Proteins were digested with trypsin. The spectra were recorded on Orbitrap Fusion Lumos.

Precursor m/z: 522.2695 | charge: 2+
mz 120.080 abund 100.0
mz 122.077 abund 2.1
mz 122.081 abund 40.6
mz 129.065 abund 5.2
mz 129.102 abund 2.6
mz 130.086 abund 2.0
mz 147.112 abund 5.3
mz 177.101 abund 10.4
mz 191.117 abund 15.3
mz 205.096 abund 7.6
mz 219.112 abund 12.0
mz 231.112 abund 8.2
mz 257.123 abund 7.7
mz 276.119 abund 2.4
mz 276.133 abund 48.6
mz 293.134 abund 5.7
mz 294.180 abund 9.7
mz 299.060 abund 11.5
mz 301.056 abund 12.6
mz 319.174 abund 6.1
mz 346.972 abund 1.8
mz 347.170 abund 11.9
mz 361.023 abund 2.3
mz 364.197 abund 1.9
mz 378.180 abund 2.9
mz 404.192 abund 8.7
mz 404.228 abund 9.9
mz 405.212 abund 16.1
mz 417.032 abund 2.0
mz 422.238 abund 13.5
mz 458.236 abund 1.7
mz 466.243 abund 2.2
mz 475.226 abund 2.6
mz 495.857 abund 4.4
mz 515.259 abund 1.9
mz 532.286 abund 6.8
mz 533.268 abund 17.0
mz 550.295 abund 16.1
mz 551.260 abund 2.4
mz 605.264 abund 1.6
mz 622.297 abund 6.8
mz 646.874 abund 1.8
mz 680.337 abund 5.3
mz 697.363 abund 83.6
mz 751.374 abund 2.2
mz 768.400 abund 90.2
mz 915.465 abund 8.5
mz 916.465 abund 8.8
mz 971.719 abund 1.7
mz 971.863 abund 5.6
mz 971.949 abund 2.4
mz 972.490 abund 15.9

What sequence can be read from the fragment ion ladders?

Neutral precursor mass: 1042.524 Da, from m/z 522.2695 at charge 2+.

The y ions, taken from the C-terminus, build up from water plus a proton (19.018):
y1 147.112: +128.094 = K
y2 294.180: +147.068 = F
y3 422.238: +128.058 = Q
y4 550.295: +128.057 = Q
y5 697.363: +147.068 = F
y6 768.400: +71.037 = A
y7 915.465: +147.065 = F
y8 972.490: +57.025 = G
Intact peptide (MH+) less the final y ion: 71.04 = A

b ladder (N-terminus first), start = proton (1.007):
b 129.065: +128.058 = a gap that could be Q, or A + G
b 276.133: +147.068 = F
b 347.170: +71.037 = A
b 622.297: +275.127 = a gap that could be F + Q, or K + M(+15.99)
Going from the last b ion to the whole peptide (MH+ minus water): 403.22 = a stretch of undetermined residues

The matching peptide is AGFAFQQFK; 1042.524 Da is its calculated mass.

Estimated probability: 0.99
Peak assignments:
imm F 120.080
b2 129.065
y1-18 129.102
y1-17 130.086
y1 147.112
int. GF-28 177.101
int. FA-28 191.117
int. GF 205.096
int. FA 219.112
int. QQ 257.123
b3 276.133
y2 294.180
a4 319.174
b4 347.170
int. FQQ 404.192
y3-18 404.228
y3-17 405.212
y3 422.238
y7(2+) 458.236
int. AFQQ 475.226
y4-18 532.286
y4-17 533.268
y4 550.295
int. FQQF 551.260
b6-17 605.264
b6 622.297
y5-17 680.337
y5 697.363
y6-17 751.374
y6 768.400
y7 915.465
y7 iso1 916.465
y8 972.490